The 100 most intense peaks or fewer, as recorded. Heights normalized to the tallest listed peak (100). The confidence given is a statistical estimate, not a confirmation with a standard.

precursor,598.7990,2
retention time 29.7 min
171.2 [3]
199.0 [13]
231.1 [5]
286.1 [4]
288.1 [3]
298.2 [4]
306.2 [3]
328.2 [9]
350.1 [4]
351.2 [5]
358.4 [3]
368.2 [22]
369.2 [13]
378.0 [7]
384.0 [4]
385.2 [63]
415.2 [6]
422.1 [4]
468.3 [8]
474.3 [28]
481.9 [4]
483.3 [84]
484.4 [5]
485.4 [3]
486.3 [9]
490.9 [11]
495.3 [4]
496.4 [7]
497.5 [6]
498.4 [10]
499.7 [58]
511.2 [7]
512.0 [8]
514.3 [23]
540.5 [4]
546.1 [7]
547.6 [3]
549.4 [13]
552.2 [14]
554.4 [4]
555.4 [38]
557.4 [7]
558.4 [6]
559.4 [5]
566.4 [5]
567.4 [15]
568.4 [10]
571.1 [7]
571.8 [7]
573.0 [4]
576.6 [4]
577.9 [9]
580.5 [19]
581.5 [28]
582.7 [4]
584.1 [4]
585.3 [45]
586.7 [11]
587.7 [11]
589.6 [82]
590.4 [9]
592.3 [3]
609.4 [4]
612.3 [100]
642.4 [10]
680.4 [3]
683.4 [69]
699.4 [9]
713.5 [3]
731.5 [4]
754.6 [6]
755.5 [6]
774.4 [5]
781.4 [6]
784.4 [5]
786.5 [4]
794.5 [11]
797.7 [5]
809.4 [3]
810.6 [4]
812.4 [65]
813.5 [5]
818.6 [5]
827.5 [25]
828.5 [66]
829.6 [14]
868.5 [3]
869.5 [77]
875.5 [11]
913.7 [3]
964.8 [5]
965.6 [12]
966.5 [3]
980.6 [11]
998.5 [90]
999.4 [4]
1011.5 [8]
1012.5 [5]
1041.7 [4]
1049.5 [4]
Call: VVEGEAGGITQH, probability 0.99
Chemical formula: C50H81N15O19; Monoisotopic mass: 1195.5833 Da; Share of listed intensity explained: 57%; Backbone bonds with an ion: 10 of 11; Protein's organism: Bacillus subtilis; Measured neutral mass: 1195.583 Da; Peptide ends: one end was not made by the enzyme; Order taken from the database: T10-Q11
Peak labels:
- a2, 171.2
- b2, 199.0
- b3, 328.2
- y3-NH3 or b4-NH3, 368.2
- y3, 385.2
- a5, 486.3
- y10-H2O(2+), 490.9
- y4, 498.4
- y10(2+), 499.7
- b5, 514.3
- y11(2+), 549.4
- y5, 555.4
- b6-H2O, 567.4
- b6, 585.3
- prec-H2O(2+), 589.6
- y6, 612.3
- b7, 642.4
- y7, 683.4
- b8, 699.4
- a9, 784.4
- b9-H2O or y8-H2O, 794.5
- y8, 812.4
- y8 M+1, 813.5
- y9, 869.5
- y10, 998.5
- y10 M+1, 999.4
- b11, 1041.7

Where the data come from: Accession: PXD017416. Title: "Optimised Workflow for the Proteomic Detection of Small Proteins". The analysed material came from Bacillus subtilis subsp. subtilis str. 168. The sample: strain: 168 trp+; material: cells; extract: trypsin digest; method: LTQ Orbitrap Elite, CID. The proteins had been digested by trypsin. Ions fragmented via CID. MS2 resolution: low (0.5 m/z tolerance).